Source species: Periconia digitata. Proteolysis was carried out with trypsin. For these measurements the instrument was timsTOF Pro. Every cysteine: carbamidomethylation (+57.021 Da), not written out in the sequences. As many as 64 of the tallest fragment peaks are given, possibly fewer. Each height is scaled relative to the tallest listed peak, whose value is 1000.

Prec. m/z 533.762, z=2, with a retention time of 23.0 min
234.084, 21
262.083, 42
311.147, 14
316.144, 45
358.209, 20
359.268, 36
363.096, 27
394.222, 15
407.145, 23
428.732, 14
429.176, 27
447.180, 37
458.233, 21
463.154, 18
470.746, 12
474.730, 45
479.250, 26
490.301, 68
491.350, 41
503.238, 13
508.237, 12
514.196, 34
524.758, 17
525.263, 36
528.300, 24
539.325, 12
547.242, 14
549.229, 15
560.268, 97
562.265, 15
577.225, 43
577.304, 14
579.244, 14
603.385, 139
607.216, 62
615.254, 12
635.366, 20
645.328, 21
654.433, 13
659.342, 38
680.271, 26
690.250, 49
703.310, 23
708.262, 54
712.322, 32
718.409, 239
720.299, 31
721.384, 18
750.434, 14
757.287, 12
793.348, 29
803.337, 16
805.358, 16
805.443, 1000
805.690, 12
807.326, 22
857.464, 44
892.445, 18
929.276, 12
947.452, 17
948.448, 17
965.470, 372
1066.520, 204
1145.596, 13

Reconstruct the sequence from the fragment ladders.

Precursor neutral mass is 1065.509 Da (m/z 533.762, charge state 2+).

Here is the y series, read from the C-terminus and starting from water plus a proton (19.018):
y ion 490.301: +471.283 = an unread stretch
y ion 603.385: +113.084 = L/I
y ion 718.409: +115.024 = D
y ion 805.443: +87.034 = S
y ion 965.470: +160.027 = C(+57.02)
Step from the last y ion to MH+: 101.05 = T

b ladder, read from the N-terminal end, beginning with a proton (1.007):
b2 262.083: +261.076 = possibly C(+57.02) + T, or M(+15.99) + N
b ion 577.225: +315.142 = an unread stretch
b ion 708.262: +131.037 = M
Step from the final b ion to the whole peptide (MH+ - H2O): 340.24 = an unread stretch

These steps get as far as TCSDLM<gap 340.24>, leaving the gaps open. L = Leu or Ile.

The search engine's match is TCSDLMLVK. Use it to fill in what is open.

340.24: LVK, 340.247 by calculation
Peptide mass: 1065.520 Da (calculated).

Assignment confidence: near certain, 99%
Annotated peaks: b2+ at 262.083, internal-CSD at 363.096, y7-H2O++ at 394.222, y8-NH3++ at 474.730, y4+ at 490.301, parent-H2O++ at 524.758, a5+ at 549.229, b5+ at 577.225, y5+ at 603.385, a6+ at 680.271, b6-H2O+ at 690.250, b6+ at 708.262, y6+ at 718.409, b7-H2O+ at 803.337, y7+ at 805.443, y8-H2O+ at 947.452, y8-NH3+ at 948.448, y8+ at 965.470, parent+ at 1066.520